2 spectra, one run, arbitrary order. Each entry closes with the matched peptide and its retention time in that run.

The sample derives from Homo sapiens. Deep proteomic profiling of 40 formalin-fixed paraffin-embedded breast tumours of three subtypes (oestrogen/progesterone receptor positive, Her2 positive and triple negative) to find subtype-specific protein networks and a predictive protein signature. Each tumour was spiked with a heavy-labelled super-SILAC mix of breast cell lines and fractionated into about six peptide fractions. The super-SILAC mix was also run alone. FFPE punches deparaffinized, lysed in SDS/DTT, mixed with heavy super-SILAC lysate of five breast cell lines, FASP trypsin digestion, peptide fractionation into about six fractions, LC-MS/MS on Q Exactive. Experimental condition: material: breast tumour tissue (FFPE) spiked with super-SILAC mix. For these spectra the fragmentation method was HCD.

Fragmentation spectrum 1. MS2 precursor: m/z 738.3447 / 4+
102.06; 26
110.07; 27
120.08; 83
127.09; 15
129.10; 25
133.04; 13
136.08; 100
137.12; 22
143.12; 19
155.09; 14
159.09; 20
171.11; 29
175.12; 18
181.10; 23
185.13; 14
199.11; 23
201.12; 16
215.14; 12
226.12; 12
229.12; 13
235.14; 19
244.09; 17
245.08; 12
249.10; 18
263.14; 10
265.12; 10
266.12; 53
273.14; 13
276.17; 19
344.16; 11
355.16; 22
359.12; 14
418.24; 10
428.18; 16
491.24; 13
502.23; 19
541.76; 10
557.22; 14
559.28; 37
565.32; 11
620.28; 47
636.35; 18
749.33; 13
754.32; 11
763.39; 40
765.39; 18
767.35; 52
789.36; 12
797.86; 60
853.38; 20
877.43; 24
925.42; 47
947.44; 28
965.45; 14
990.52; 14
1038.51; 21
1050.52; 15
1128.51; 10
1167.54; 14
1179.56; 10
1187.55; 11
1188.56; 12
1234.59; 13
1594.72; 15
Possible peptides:
1) HQPQEFPTYVEPTNDEIC[Carbamidomethyl]EAFRKD: 99%
Identified fragments: {"imm(E)": 102.06, "imm(H)": 110.07, "imm(F)": 120.08, "imm(C(cam))": 133.04, "imm(Y)": 136.08, "internal-PT-CO": 171.11, "internal-PT-H2O": 181.10, "internal-PT": 199.11, "internal-VE-CO": 201.12, "internal-QP": 226.12, "internal-VE": 229.12, "internal-YV-CO": 235.14, "internal-DE": 245.08, "b2-NH3": 249.10, "internal-YV": 263.14, "internal-TY": 265.12, "b2": 266.12, "internal-PQE": 355.16, "internal-NDE": 359.12, "y3": 418.24, "internal-PTND": 428.18, "b4": 491.24, "internal-PQEF": 502.23, "internal-PTNDE": 557.22, "y4": 565.32, "b5": 620.28, "y5": 636.35, "y12++": 749.33, "y6": 765.39, "b6": 767.35, "y13++": 797.86, "y14-H2O++": 853.38, "y7": 925.42, "b8-H2O": 947.44, "b8": 965.45, "y8": 1038.51, "b9": 1128.51, "y9": 1167.54, "y13": 1594.72}
RT (min): 118.8

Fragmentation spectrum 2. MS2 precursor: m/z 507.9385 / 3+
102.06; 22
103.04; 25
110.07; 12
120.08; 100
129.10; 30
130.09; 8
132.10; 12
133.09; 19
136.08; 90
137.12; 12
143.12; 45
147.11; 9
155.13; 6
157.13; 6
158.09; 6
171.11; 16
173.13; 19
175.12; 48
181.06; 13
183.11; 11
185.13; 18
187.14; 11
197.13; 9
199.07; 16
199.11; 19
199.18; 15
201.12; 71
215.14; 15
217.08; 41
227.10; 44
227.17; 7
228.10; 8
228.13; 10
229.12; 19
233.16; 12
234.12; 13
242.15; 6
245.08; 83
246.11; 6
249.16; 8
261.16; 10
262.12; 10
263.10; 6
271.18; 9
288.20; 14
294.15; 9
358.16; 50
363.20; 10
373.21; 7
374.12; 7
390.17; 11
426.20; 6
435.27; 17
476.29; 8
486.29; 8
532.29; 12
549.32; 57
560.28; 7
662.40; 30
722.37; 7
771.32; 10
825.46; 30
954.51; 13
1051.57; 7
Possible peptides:
1) DELIPEYLNFIR: 99%
Identified fragments: {"imm(E)": 102.06, "imm(F)": 120.08, "imm(Y)": 136.08, "y1-NH3": 158.09, "y1": 175.12, "internal-PE-CO": 199.11, "internal-LI-CO": 199.18, "a2": 217.08, "internal-PE": 227.10, "internal-LI": 227.17, "internal-LN": 228.13, "internal-FI-CO": 233.16, "internal-NF-CO": 234.12, "b2": 245.08, "internal-FI": 261.16, "internal-NF": 262.12, "y2-NH3": 271.18, "y2": 288.20, "b3": 358.16, "internal-PEY": 390.17, "y3": 435.27, "y4-NH3": 532.29, "y4": 549.32, "y5": 662.40, "y6": 825.46, "y7": 954.51, "y8": 1051.57}
RT (min): 198.2